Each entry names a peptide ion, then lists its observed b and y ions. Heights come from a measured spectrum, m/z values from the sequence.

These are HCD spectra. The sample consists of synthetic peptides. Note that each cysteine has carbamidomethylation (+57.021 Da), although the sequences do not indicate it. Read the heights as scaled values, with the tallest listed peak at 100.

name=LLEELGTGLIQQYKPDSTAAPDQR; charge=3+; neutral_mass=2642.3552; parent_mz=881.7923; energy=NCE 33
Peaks
- 175.119 (26) y1
- 227.175 (100) b2
- 303.178 (53) y2
- 356.218 (10) b3
- 485.261 (13) b4
- 515.257 (10) y4
- 586.294 (4) y5
- 593.297 (4) y11²⁺
- 657.331 (3) y6
- 813.435 (3) b8
- 845.411 (12) y8
- 944.482 (4) y17²⁺
- 960.438 (4) y9
- 1023.516 (15) y19²⁺
- 1057.491 (61) y10
- 1185.586 (15) y11
- 1348.649 (8) y12
- 1476.708 (6) y13
- 1604.766 (6) y14

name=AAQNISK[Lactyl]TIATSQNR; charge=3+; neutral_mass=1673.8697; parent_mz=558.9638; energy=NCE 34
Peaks
- 143.081 (13) b2
- 175.119 (12) y1
- 252.630 (1) y4²⁺
- 271.140 (5) b3
- 289.162 (5) y2
- 303.154 (1) y5²⁺
- 385.183 (10) b4
- 393.211 (1) b7²⁺
- 417.220 (7) y3
- 443.735 (1) b8²⁺
- 498.267 (19) b5
- 500.277 (2) b9²⁺
- 504.252 (23) y4
- 585.299 (3) b6
- 605.300 (55) y5
- 676.337 (100) y6
- 785.415 (3) b7
- 789.421 (19) y7
- 886.463 (5) b8
- 890.469 (16) y8
- 1090.585 (2) y9
- 1177.617 (3) y10

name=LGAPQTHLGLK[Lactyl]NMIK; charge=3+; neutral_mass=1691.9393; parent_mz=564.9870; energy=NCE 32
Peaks
- 147.113 (34) y1
- 171.113 (100) b2
- 242.150 (20) b3
- 260.197 (10) y2
- 339.203 (8) b4
- 353.188 (1) b7²⁺
- 391.237 (4) y3
- 409.744 (2) y6²⁺
- 438.240 (3) b9²⁺
- 467.261 (1) b5
- 494.797 (1) y8²⁺
- 505.280 (7) y4
- 563.326 (2) y9²⁺
- 594.840 (1) b11²⁺
- 613.850 (4) y10²⁺
- 651.862 (1) b12²⁺
- 677.879 (6) y11²⁺
- 705.368 (14) b7
- 726.406 (93) y12²⁺
- 761.924 (15) y13²⁺
- 790.435 (53) y14²⁺
- 818.480 (4) y6
- 875.502 (38) y7
- 988.586 (18) y8
- 1125.645 (10) y9
- 1226.693 (12) y10
- 1433.757 (2) b13

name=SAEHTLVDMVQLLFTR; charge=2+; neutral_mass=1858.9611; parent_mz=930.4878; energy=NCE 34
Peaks
- 159.076 (9) b2
- 175.119 (18) y1
- 276.167 (7) y2
- 288.119 (3) b3
- 423.235 (14) y3
- 425.178 (35) b4
- 526.226 (43) b5
- 536.319 (12) y4
- 639.310 (20) b6
- 649.403 (8) y5
- 738.378 (14) b7
- 777.462 (18) y6
- 786.932 (9) y13²⁺
- 853.405 (12) b8
- 876.530 (16) y7
- 984.445 (5) b9
- 1007.571 (51) y8
- 1083.514 (4) b10
- 1122.598 (100) y9
- 1211.573 (3) b11
- 1221.666 (94) y10
- 1324.657 (3) b12
- 1334.750 (82) y11
- 1435.798 (88) y12
- 1572.857 (6) y13

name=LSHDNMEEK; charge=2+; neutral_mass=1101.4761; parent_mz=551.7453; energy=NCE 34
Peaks
- 147.113 (12) y1
- 201.123 (22) b2
- 338.182 (16) b3
- 989.399 (100) y8

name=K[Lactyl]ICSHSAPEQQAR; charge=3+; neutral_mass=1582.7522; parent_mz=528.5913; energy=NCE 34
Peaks
- 175.119 (11) y1
- 246.156 (4) y2
- 314.207 (11) b2
- 364.688 (34) y6²⁺
- 374.215 (6) y3
- 502.273 (24) y4
- 512.252 (15) y9²⁺
- 555.768 (5) y10²⁺
- 631.316 (17) y5
- 728.369 (100) y6
- 799.406 (25) y7
- 886.438 (36) y8
- 1023.497 (4) y9
- 1110.529 (5) y10